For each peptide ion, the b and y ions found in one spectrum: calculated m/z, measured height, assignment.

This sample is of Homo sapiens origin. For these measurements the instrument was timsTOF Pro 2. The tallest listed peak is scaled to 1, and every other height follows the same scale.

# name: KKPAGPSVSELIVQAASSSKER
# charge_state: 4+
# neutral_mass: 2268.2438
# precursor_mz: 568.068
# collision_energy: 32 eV
Peak m/z & intensity & Ion \\
290.184 & 0.64 & b6²⁺ \\
382.698 & 0.38 & y7²⁺ \\
425.287 & 0.67 & b4 \\
426.751 & 0.26 & b9²⁺ \\
432.257 & 0.34 & y3 \\
482.246 & 0.24 & y9²⁺ \\
482.309 & 0.68 & b5 \\
491.272 & 1.00 & b10²⁺ \\
519.289 & 0.63 & y4 \\
547.814 & 0.63 & b11²⁺ \\
588.323 & 0.54 & y11²⁺ \\
606.321 & 0.38 & y5 \\
644.865 & 0.32 & y12²⁺ \\
666.393 & 0.43 & b7 \\
693.353 & 0.24 & y6 \\
709.386 & 0.55 & y13²⁺ \\
764.390 & 0.11 & y7 \\
765.462 & 0.43 & b8 \\
835.427 & 0.46 & y8 \\
852.494 & 0.28 & b9 \\
963.485 & 0.28 & y9 \\
981.536 & 0.11 & b10 \\
983.552 & 0.13 & b20²⁺ \\
1062.554 & 0.76 & y10 \\
1094.620 & 0.11 & b11 \\

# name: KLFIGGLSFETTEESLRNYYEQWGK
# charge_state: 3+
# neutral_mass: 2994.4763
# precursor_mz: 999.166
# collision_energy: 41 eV
Peak m/z & intensity & Ion \\
204.134 & 0.36 & y2 \\
389.255 & 0.40 & b3 \\
390.214 & 0.39 & y3 \\
502.339 & 0.71 & b4 \\
518.272 & 0.15 & y4 \\
559.360 & 0.18 & b5 \\
616.382 & 0.79 & b6 \\
647.315 & 0.33 & y5 \\
729.466 & 0.17 & b7 \\
952.445 & 0.51 & y15²⁺ \\
1090.500 & 0.64 & y17²⁺ \\
1093.560 & 0.17 & b19²⁺ \\
1134.016 & 0.14 & y18²⁺ \\
1175.092 & 0.31 & b20²⁺ \\
1190.558 & 0.31 & y19²⁺ \\
1247.580 & 1.00 & y21²⁺ \\
1304.122 & 0.71 & y22²⁺ \\
1377.656 & 0.32 & y23²⁺ \\
1434.198 & 0.18 & y24²⁺ \\

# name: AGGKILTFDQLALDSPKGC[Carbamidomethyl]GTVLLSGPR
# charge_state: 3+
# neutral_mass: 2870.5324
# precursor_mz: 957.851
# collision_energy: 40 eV
Peak m/z & intensity & Ion \\
314.182 & 0.63 & b4 \\
427.266 & 0.71 & b5 \\
516.280 & 0.53 & b10²⁺ \\
529.309 & 0.53 & y5 \\
540.350 & 1.00 & b6 \\
641.398 & 0.71 & b7 \\
642.393 & 0.13 & y6 \\
671.369 & 0.68 & y13²⁺ \\
828.941 & 0.13 & y16²⁺ \\
985.030 & 0.13 & y19²⁺ \\
1116.078 & 0.41 & y21²⁺ \\
1116.583 & 0.61 & y11 \\
1166.602 & 0.47 & y22²⁺ \\
1223.144 & 0.89 & y23²⁺ \\
1279.686 & 0.60 & y24²⁺ \\
1341.731 & 0.41 & y13 \\

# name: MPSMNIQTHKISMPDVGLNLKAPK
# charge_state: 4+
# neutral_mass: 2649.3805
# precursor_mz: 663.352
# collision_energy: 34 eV
Peak m/z & intensity & Ion \\
244.166 & 0.41 & y2 \\
335.716 & 0.69 & y6²⁺ \\
392.258 & 0.23 & y7²⁺ \\
420.769 & 0.24 & y8²⁺ \\
443.298 & 0.28 & y4 \\
447.173 & 0.44 & b4 \\
470.303 & 0.63 & y9²⁺ \\
556.382 & 0.26 & y5 \\
576.343 & 0.36 & y11²⁺ \\
670.425 & 0.11 & y6 \\
674.300 & 0.12 & b6 \\
684.842 & 0.27 & b12²⁺ \\
840.530 & 0.11 & y8 \\
939.599 & 0.11 & y9 \\
1102.615 & 0.11 & y20²⁺ \\
1151.678 & 1.00 & y11 \\
1211.651 & 0.28 & y22²⁺ \\
1282.719 & 0.21 & y12 \\
1368.676 & 0.49 & b12 \\
1482.835 & 0.48 & y14 \\

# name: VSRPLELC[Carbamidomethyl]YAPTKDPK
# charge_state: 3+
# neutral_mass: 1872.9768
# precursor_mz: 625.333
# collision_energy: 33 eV
Peak m/z & intensity & Ion \\
244.166 & 0.44 & y2 \\
343.209 & 0.47 & b3 \\
359.193 & 0.48 & y3 \\
398.240 & 0.96 & b7²⁺ \\
478.255 & 0.25 & b8²⁺ \\
540.263 & 0.11 & y9²⁺ \\
553.346 & 0.66 & b5 \\
588.335 & 0.27 & y5 \\
595.305 & 0.57 & b10²⁺ \\
596.805 & 0.26 & y10²⁺ \\
643.832 & 0.49 & b11²⁺ \\
682.388 & 0.34 & b6 \\
685.388 & 1.00 & y6 \\
756.425 & 0.58 & y7 \\
795.472 & 0.65 & b7 \\
815.917 & 0.42 & b14²⁺ \\
887.961 & 0.54 & y15²⁺ \\
955.503 & 0.35 & b8 \\
1079.519 & 0.11 & y9 \\
1118.566 & 0.29 & b9 \\
1189.603 & 0.13 & b10 \\
1192.603 & 0.31 & y10 \\

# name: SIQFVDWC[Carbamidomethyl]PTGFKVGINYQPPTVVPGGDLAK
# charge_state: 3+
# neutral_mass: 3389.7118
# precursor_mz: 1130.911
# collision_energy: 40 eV
Peak m/z & intensity & Ion \\
218.150 & 0.39 & y2 \\
329.182 & 0.18 & b3 \\
331.234 & 0.42 & y3 \\
476.250 & 0.53 & b4 \\
560.304 & 0.25 & y6 \\
575.319 & 0.47 & b5 \\
575.827 & 1.00 & y12²⁺ \\
657.357 & 0.12 & y7 \\
690.346 & 0.23 & b6 \\
756.425 & 0.54 & y8 \\
778.409 & 0.10 & y15²⁺ \\
833.408 & 0.18 & b14²⁺ \\
861.919 & 0.43 & b15²⁺ \\
956.541 & 0.11 & y10 \\
977.044 & 0.36 & y19²⁺ \\
1036.456 & 0.09 & b8 \\
1053.594 & 0.19 & y11 \\
1121.043 & 0.39 & b19²⁺ \\
1150.647 & 0.24 & y12 \\
1169.570 & 0.23 & b20²⁺ \\
1178.139 & 0.94 & y23²⁺ \\
1258.154 & 0.30 & y24²⁺ \\
1278.705 & 0.09 & y13 \\
1351.194 & 0.43 & y25²⁺ \\
1367.688 & 0.10 & b24²⁺ \\
1408.707 & 0.57 & y26²⁺ \\
1438.646 & 0.17 & b12 \\
1441.769 & 0.45 & y14 \\
1458.242 & 0.38 & y27²⁺ \\
1531.776 & 0.50 & y28²⁺ \\
1665.809 & 0.26 & b14 \\

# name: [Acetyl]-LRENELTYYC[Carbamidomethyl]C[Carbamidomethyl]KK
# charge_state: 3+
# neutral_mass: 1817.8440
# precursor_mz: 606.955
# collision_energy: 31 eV
Peak m/z & intensity & Ion \\
379.670 & 0.61 & y5²⁺ \\
435.238 & 0.89 & y3 \\
441.246 & 0.72 & b3 \\
461.202 & 0.71 & y6²⁺ \\
511.725 & 0.62 & y7²⁺ \\
555.289 & 0.09 & b4 \\
595.269 & 1.00 & y4 \\
684.331 & 0.25 & b5 \\
758.332 & 0.42 & y5 \\
921.396 & 0.11 & y6 \\
1022.443 & 0.24 & y7 \\

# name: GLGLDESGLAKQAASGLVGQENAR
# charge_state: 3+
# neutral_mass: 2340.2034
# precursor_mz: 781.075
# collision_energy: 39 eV
Peak m/z & intensity & Ion \\
360.199 & 0.26 & y3 \\
387.199 & 0.15 & y7²⁺ \\
456.245 & 0.28 & b5 \\
489.242 & 0.33 & y4 \\
515.767 & 0.13 & y10²⁺ \\
585.312 & 0.43 & b12²⁺ \\
617.300 & 0.29 & y5 \\
650.834 & 0.07 & y13²⁺ \\
674.322 & 1.00 & y6 \\
728.376 & 0.48 & b16²⁺ \\
750.400 & 0.15 & y15²⁺ \\
773.390 & 0.27 & y7 \\
835.453 & 0.27 & y17²⁺ \\
878.969 & 0.34 & y18²⁺ \\
886.474 & 0.15 & y8 \\
913.463 & 0.28 & b10 \\
943.490 & 0.07 & y19²⁺ \\
943.496 & 0.31 & y9 \\
1001.003 & 0.16 & y20²⁺ \\
1030.528 & 0.26 & y10 \\
1086.056 & 0.18 & y22²⁺ \\
1101.565 & 0.37 & y11 \\
1169.616 & 0.17 & b12 \\
1300.660 & 0.15 & y13 \\
1311.690 & 0.21 & b14 \\

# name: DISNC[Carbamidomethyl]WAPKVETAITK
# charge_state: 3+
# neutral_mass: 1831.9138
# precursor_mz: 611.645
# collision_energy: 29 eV
Peak m/z & intensity & Ion \\
248.160 & 0.44 & y2 \\
316.150 & 0.33 & b3 \\
361.245 & 0.43 & y3 \\
430.193 & 0.20 & b4 \\
432.282 & 0.21 & y4 \\
445.271 & 0.11 & y8²⁺ \\
493.798 & 1.00 & y9²⁺ \\
529.316 & 0.42 & y10²⁺ \\
533.329 & 0.30 & y5 \\
586.282 & 0.21 & b10²⁺ \\
590.224 & 0.10 & b5 \\
622.356 & 0.37 & y11²⁺ \\
662.372 & 0.10 & y6 \\
702.371 & 0.61 & y12²⁺ \\
759.393 & 0.63 & y13²⁺ \\
761.440 & 0.26 & y7 \\
802.909 & 0.55 & y14²⁺ \\
986.588 & 0.54 & y9 \\
1057.625 & 0.11 & y10 \\
1072.488 & 0.24 & b9 \\
1243.704 & 0.21 & y11 \\

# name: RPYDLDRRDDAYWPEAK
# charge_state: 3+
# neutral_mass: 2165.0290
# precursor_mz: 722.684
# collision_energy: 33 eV
Peak m/z & intensity & Ion \\
444.245 & 0.83 & y4 \\
532.251 & 0.72 & b4 \\
536.786 & 0.72 & b8²⁺ \\
594.299 & 0.25 & b9²⁺ \\
630.325 & 0.79 & y5 \\
651.813 & 1.00 & b10²⁺ \\
703.844 & 0.66 & y11²⁺ \\
760.362 & 0.91 & b6 \\
761.358 & 0.40 & y12²⁺ \\
861.903 & 0.19 & b13²⁺ \\
864.425 & 0.42 & y7 \\
1010.469 & 0.47 & b16²⁺ \\